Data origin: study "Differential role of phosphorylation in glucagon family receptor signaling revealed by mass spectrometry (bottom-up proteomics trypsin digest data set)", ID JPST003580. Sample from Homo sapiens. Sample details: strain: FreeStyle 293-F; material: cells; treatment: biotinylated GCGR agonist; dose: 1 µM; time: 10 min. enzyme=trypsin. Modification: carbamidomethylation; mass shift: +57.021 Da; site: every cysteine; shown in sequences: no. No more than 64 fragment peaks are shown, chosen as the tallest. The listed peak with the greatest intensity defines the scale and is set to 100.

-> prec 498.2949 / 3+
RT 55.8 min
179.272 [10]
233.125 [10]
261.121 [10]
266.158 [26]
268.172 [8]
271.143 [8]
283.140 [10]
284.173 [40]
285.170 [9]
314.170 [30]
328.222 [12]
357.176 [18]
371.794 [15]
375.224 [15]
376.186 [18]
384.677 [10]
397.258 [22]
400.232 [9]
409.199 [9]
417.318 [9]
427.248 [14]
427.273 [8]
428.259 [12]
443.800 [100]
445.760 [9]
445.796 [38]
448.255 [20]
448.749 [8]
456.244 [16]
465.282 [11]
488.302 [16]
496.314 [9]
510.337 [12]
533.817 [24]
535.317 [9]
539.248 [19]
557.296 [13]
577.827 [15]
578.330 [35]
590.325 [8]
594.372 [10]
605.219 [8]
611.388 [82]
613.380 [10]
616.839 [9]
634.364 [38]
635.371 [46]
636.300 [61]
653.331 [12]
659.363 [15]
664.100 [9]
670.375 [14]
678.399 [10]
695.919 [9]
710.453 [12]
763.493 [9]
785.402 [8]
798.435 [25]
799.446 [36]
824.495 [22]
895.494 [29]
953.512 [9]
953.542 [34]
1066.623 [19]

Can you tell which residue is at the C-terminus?
Lysine, symbol K.

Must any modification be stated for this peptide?
None to report.

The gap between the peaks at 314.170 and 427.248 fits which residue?
The gap equals 113.078 and corresponds to leucine or isoleucine (L/I), which has a residue mass of 113.084.

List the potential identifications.
IAELLENVTLIHK (secure, 99%)

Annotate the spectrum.
y(2)-H2O	266.158
y(2)	284.173
b(3)	314.170
internal TLI	328.222
internal LEN	357.176
y(3)	397.258
b(4)	427.248
internal LENV	456.244
internal TLIH	465.282
y(4)	510.337
y(9) 2+	533.817
y(5)	611.388
y(6)	710.453
y(7)	824.495
y(8)	953.542
y(9)	1066.623

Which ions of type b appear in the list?
b3 and b4.

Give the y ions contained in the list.
y2, y3, y4, y5, y6, y7, y8 and y9.